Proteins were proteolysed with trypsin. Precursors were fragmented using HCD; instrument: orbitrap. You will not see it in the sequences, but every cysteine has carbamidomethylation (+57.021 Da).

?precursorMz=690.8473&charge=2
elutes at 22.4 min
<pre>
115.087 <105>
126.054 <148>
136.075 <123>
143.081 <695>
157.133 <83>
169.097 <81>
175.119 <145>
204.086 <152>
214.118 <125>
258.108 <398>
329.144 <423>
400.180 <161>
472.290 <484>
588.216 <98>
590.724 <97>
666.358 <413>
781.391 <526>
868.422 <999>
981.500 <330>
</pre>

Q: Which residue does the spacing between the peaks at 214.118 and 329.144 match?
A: The residue matching the gap of 115.026 is aspartate (D), residue mass 115.027.

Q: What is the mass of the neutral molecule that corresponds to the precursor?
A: The m/z less the proton mass (1.00728), all multiplied by 2, is 1379.680 Da.

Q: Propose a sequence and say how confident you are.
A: AAADALSN[+0.9840]GHPVTR (prob. 99%)

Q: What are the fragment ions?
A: 868.422 y8; 143.081 b2; 781.391 y7; 472.290 y4; 329.144 b4; 666.358 y6; 258.108 int AAD; 981.500 y9; 400.180 b5; 175.119 y1; 214.118 b3; 115.087 a2

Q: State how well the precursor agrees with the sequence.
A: The expected m/z is 690.8469, making the error +0.5 ppm.

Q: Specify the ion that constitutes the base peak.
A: m/z 868.422 = y8; the last 8 residues (SNGHPVTR), charge 1+.

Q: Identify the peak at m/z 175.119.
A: The signal at m/z 175.119 corresponds to y1, namely the last residue (R), charge 1+.

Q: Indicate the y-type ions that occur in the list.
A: y1, y4, y6, y7, y8 and y9.